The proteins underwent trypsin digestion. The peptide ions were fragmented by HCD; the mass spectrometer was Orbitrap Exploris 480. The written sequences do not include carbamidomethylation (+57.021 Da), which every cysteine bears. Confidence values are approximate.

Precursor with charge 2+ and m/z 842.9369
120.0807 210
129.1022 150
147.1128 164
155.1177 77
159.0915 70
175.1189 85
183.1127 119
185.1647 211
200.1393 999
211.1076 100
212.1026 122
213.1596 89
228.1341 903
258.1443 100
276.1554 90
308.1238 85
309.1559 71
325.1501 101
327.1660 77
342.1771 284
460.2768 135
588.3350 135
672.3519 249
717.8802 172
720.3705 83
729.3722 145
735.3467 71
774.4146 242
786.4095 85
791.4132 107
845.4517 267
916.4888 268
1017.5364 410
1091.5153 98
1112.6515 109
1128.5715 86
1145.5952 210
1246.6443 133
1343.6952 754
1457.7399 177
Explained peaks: y1-H2O (129.1022), y1 (147.1128), imm. W (159.0915), a2 (200.1393), b2-NH3 (211.1076), internal-NP (212.1026), b2 (228.1341), y2-H2O (258.1443), y2 (276.1554), internal-PTQ-H2O (309.1559), b3-NH3 (325.1501), internal-PTQ (327.1660), b3 (342.1771), y4 (460.2768), y5 (588.3350), y12^2 (672.3519), y13-H2O^2 (720.3705), y13^2 (729.3722), y6 (774.4146), y7 (845.4517), y8 (916.4888), y9 (1017.5364), y10-NH3 (1128.5715), y10 (1145.5952), y11 (1246.6443), y12 (1343.6952), y13 (1457.7399)
Candidate: NINPTQTAAWQALQ[Deamidated]K
Chance of being right: 99%
Runners-up: none
PTMs: deamidation on Q14
Theoretical neutral mass: 1683.8580 Da
Precursor error: +0.7 ppm
Observed mass: 1683.859 Da
Stretches of unproven order: N1-I2, A12-L13